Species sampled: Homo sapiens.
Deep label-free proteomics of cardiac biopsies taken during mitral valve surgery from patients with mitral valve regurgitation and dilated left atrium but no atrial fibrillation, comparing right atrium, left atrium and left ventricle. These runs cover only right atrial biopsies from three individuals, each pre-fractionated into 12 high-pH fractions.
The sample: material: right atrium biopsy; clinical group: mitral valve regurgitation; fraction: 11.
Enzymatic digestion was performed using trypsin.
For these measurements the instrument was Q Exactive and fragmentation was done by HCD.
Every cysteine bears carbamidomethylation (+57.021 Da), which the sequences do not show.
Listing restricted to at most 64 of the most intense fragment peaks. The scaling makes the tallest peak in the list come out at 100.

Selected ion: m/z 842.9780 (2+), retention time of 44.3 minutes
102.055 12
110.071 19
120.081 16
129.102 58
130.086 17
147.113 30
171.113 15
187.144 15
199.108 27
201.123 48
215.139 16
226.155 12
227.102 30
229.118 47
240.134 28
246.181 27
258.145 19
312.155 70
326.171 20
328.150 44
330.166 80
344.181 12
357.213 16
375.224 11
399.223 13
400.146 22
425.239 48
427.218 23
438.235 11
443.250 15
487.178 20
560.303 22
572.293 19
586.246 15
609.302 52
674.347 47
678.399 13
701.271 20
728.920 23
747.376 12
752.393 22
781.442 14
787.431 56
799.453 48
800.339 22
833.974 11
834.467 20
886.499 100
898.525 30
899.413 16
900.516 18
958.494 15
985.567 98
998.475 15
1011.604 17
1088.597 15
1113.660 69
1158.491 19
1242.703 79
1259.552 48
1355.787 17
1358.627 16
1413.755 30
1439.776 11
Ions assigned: 147.113 is y1+ +K | 246.181 is y2+ +V | 375.224 is y3+ +E | 560.303 is y5+ +GQ | 674.347 is y6+ +N | 787.431 is y7+ +I | 886.499 is y8+ +V | 985.567 is y9+ +V | 1113.660 is y10+ +K | 1242.703 is y11+ +E | 1355.787 is y12+ +I | 678.399 is y12++ | 728.920 is y13++ +T | 229.118 is b2+ +DL | 330.166 is b3+ +T | 443.250 is b4+ +I | 572.293 is b5+ +E | 799.453 is b7+ +KV | 898.525 is b8+ +V | 1011.604 is b9+ +I | 1439.776 is b13+ | 129.102 is y1-H2O+ | 130.086 is y1-NH3+ | 357.213 is y3-H2O+ | 312.155 is b3-H2O+ | 425.239 is b4-H2O+ | 781.442 is b7-H2O+ | 201.123 is a2+ | 833.974 is precursor-H2O++ | 834.467 is precursor-NH3++ | 187.144 is int LT-CO | 215.139 is int LT | 240.134 is int EK-H2O | 258.145 is int EK | 326.171 is int TIE-H2O | 344.181 is int TIE | 102.055 is imm. E
Best hit: DLTIEKVVINGQEVK - almost certain
Formula: C74H129N19O25 | Calculated monoisotopic mass: 1683.9407 Da | Share of listed intensity explained: 69% | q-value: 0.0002 | Species: Homo sapiens | Observed mass: 1683.941 Da | Order not shown by the fragments: D1-L2, G11-Q12